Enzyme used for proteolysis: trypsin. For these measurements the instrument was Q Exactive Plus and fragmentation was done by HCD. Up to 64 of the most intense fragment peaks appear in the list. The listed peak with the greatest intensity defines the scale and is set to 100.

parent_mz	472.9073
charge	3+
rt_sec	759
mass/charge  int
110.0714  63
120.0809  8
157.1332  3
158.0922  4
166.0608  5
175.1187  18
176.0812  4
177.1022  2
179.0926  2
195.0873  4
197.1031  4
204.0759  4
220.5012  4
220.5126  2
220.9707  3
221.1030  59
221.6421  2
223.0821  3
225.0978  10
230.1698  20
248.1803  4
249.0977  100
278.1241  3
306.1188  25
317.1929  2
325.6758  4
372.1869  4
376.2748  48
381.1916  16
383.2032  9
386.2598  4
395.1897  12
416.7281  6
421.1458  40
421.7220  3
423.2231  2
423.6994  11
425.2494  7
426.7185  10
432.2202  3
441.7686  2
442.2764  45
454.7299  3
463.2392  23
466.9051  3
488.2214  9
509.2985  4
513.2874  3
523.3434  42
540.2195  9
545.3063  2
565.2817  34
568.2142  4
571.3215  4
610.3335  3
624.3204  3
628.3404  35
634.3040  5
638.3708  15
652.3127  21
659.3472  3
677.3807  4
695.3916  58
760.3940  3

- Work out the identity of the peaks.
  y1+ at 175.1187, y4+ at 442.2764, y4++ at 221.6421, y5+ at 571.3215, y6+ at 628.3404, y7++ at 383.2032, y8++ at 426.7185, b3+ at 565.2817, b4+ at 652.3127, b5++ at 395.1897, b6++ at 423.6994, b7++ at 488.2214, y1-NH3+ at 158.0922, y4-NH3+ at 425.2494, y6-H2O+ at 610.3335, b4-H2O+ at 634.3040, a4+ at 624.3204, precursor-H2O+++ at 466.9051, imm H at 110.0714, whole tag at 230.1698

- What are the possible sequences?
  [+229.1629]-YGDSHGEPGLR
Probability correct: 0.99

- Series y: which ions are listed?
  y1, y4, y5, y6, y7 and y8.

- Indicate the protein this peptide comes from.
  Pyridoxal phosphate-dependent aminotransferase (DQK91_08475, A0A6P1ZIV0), residues 54 to 64.

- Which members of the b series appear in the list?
  b3, b4, b5, b6 and b7.